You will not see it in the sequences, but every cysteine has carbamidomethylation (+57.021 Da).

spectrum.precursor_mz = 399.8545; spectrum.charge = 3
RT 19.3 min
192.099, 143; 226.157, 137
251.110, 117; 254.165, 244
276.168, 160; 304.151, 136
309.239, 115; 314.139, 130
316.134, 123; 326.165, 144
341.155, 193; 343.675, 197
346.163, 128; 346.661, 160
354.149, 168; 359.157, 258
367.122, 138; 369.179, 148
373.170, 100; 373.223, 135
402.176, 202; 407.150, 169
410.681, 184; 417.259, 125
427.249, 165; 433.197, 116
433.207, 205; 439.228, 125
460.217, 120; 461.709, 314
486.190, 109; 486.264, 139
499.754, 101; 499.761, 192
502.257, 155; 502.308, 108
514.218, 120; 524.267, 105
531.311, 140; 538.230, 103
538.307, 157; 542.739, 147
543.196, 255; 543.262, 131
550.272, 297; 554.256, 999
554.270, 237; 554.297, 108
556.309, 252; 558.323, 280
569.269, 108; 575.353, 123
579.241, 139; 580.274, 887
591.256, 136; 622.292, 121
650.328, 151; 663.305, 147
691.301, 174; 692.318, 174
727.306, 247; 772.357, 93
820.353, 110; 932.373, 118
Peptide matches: {"IYTEHDYTR": "99%"}
Formula: C53H76N14O18 | Monoisotopic mass: 1196.5462 Da | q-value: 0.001 | Source protein: Uncharacterized protein (NEF87_004634, A0ABY6I0K2) | Protein positions: 9-17 | Taxon: Candidatus Lokiarchaeum | Order not shown by the fragments: Y2-T3, T8-R9
Annotated peaks:
m/z 276.168: y2
m/z 346.163: y5++
m/z 402.176: y6-NH3++
m/z 410.681: y6++
m/z 439.228: y3
m/z 461.709: b7++
m/z 542.739: y8++
m/z 554.256: y4
m/z 820.353: y6

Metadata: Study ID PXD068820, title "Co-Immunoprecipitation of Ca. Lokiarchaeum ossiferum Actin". Sample source (organism): Candidatus Lokiarchaeum ossiferum. Sample details: material: formaldehyde-crosslinked cell lysate; treatment: IgG beads (control); extract: immunoprecipitation, on-bead digest. Digestion protease: trypsin. The data come from timsTOF HT.